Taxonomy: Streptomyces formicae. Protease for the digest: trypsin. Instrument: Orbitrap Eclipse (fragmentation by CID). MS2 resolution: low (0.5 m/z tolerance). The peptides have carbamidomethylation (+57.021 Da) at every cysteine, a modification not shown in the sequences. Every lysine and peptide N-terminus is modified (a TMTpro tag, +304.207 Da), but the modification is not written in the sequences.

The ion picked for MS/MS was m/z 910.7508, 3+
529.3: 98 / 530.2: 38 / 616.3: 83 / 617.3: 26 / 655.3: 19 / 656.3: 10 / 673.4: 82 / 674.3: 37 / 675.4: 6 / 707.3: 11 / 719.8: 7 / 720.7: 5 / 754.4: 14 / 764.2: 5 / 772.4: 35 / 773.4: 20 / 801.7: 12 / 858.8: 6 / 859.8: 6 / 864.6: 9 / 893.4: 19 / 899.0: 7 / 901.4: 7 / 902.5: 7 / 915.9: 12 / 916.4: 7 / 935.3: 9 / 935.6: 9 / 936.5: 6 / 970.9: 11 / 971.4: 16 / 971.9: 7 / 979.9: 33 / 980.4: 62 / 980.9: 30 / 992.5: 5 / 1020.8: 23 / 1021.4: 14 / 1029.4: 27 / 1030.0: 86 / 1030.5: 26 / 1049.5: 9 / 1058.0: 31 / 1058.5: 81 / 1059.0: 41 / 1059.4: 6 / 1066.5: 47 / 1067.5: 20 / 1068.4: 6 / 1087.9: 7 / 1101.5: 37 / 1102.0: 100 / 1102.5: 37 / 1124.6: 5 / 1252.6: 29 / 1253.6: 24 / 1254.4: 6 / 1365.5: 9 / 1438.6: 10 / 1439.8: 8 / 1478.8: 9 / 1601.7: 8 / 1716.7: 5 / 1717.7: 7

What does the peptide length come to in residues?
Length: 23 residues.

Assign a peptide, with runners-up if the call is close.
LDESDAMGEGEYDLEVGSPGAER
Probability: 99%

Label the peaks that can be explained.
529.3: y5 | 616.3: y6 | 673.4: y7 | 772.4: y8 | 901.4: y9 | 1478.8: y14 | 864.6: b5 | 1066.5: b7 | 1252.6: b9 | 1438.6: b11 | 719.8: b11++ | 1601.7: b12 | 801.7: b12++ | 1716.7: b13 | 858.8: b13++ | 915.9: b14++ | 980.4: b15++ | 1030.0: b16++ | 1058.5: b17++ | 1102.0: b18++ | 754.4: y8-H2O | 970.9: b15-H2O++ | 655.3: y7-H2O or b10++ | 530.2: y5 M+1 | 617.3: y6 M+1 | 674.3: y7 M+1 | 773.4: y8 M+1 | 1067.5: b7 M+1 | 1253.6: b9 M+1 | 1439.8: b11 M+1 | 1717.7: b13 M+1

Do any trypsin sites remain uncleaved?
No.

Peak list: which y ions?
y5, y6, y7, y8, y9 and y14.

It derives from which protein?
Ribosome maturation factor RimP (rimP, A0A291QH75), residues 64 to 86.